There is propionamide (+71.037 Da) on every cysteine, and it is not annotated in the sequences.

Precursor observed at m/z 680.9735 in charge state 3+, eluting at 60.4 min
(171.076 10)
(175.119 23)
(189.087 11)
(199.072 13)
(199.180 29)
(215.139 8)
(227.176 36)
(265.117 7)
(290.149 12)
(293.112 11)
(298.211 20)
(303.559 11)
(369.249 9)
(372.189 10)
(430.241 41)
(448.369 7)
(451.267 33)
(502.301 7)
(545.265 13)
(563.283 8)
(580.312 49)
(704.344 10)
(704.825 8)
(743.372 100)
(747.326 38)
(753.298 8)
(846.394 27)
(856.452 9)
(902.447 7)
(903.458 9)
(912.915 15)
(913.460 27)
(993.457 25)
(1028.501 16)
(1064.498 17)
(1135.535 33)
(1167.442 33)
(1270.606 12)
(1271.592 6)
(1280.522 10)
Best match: ESGSSWHGGQDGLYEYLR
Reliability: 0.99
Other possibilities: -
Molecular formula: C89H125N25O31
Monoisotopic mass: 2039.8973 Da
Explained intensity: 49%
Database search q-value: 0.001
From protein: Aldehyde dehydrogenase family 16 member A1 (ALDH16A1, A6QR56)
Precursor neutral mass: 2039.899 Da
What each peak is:
ion	m/z
y1	175.119
a2	189.087
b2-H2O	199.072
YE-CO internal	265.117
YE internal	293.112
y5^2	372.189
y3	451.267
y4-NH3	563.283
y4	580.312
y12^2	704.344
y5	743.372
b7-H2O	753.298
y6	856.452
y16^2	912.915
y8	1028.501
b12-H2O	1167.442
y11	1270.606
b13-H2O	1280.522

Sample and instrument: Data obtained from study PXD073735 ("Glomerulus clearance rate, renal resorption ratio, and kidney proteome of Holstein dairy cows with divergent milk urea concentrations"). organism=Bos taurus. Experimental condition: strain: German Holstein; material: kidney cortex and medulla; medium: total mixed ration, 15% crude protein. Cleaved with trypsin. Recorded on Q Exactive HF.